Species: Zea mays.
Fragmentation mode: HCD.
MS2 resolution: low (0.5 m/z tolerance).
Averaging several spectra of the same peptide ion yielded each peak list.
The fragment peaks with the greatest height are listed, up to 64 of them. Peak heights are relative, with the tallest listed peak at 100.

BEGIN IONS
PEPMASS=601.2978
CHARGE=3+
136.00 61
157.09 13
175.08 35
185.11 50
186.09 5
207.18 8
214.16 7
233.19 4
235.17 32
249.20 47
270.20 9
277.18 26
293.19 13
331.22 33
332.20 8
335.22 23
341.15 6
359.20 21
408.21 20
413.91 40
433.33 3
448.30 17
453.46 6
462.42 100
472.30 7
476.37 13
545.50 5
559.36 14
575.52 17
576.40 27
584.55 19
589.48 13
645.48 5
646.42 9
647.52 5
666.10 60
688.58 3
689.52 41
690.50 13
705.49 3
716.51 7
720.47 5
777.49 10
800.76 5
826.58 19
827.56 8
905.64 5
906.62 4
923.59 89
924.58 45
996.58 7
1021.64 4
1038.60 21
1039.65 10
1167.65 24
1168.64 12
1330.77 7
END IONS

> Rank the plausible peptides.
DSGVLYEDPHIQIGMK - 0.99

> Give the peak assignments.
- imm(Y), 136.00
- a(2), 175.08
- b(2)-H2O, 185.11
- a(4), 331.22
- y(3), 335.22
- b(4), 359.20
- y(7)++, 413.91
- y(4), 448.30
- y(8)-H2O++, 453.46
- y(8)++, 462.42
- b(5), 472.30
- y(5)-NH3, 559.36
- y(10)-H2O++, 575.52
- y(5), 576.40
- y(10)++, 584.55
- y(11)++, 666.10
- y(6), 689.52
- y(6) isotope, 690.50
- y(14)++, 800.76
- y(7), 826.58
- y(7) isotope, 827.56
- y(8), 923.59
- y(8) isotope, 924.58
- y(9)-NH3, 1021.64
- y(9), 1038.60
- y(9) isotope, 1039.65
- y(10), 1167.65
- y(10) isotope, 1168.64
- y(11), 1330.77

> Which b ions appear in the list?
b4 and b5.

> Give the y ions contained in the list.
y3, y4, y5, y6, y7, y8, y9, y10, y11 and y14.

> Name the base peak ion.
Ion y(8)++ is the peak at m/z 462.42: the last 8 residues (PHIQIGMK), charge 2+.

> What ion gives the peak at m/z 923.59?
The ion at m/z 923.59 is y(8), corresponding to the last 8 residues (PHIQIGMK), charge 1+.